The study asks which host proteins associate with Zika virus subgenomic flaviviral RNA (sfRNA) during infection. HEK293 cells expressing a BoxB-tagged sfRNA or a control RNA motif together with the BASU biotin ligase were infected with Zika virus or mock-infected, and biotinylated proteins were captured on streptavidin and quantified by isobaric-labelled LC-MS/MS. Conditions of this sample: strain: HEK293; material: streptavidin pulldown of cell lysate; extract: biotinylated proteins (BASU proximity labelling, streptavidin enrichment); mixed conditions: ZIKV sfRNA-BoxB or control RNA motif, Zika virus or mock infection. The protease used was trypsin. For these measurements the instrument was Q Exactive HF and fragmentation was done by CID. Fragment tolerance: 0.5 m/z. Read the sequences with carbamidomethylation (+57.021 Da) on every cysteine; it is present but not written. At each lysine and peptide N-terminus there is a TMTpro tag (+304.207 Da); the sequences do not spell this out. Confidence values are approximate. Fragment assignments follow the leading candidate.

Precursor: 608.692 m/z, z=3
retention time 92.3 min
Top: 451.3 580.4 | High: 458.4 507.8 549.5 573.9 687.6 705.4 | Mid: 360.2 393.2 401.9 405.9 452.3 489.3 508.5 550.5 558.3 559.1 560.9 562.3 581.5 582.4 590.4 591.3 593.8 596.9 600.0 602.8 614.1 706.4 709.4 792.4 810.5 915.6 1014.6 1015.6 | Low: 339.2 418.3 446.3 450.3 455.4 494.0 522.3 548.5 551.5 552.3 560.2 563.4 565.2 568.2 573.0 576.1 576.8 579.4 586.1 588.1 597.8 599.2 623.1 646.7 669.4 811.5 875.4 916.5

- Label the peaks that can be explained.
  451.3 y1 +K, 580.4 y2 +E, 709.4 y3 +E, 810.5 y4 +T, 405.9 y4++, 455.4 y5++ +V, 705.4 b4, 401.9 b5++ +P, 915.6 b6 +L, 458.4 b6++, 1014.6 b7 +V, 507.8 b7++, 558.3 b8++ +T, 623.1 b9++ +E, 687.6 b10++ +E, 562.3 y2-H2O, 792.4 y4-H2O, 446.3 y5-H2O++, 549.5 b8-H2O++, 602.8 p-H2O+++, 452.3 y1 isotope, 581.5 y2 isotope, 706.4 b4 isotope, 811.5 y4 isotope, 916.5 b6 isotope, 1015.6 b7 isotope

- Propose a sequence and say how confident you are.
  - TVEAPLVTEEK - 0.99

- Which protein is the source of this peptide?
  Msx2-interacting protein (SPEN, Q96T58), residues 1662 to 1672.

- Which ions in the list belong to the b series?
  b4, b5, b6, b7, b8, b9 and b10.

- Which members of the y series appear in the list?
  y1, y2, y3, y4 and y5.

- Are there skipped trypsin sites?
  No missed cleavages.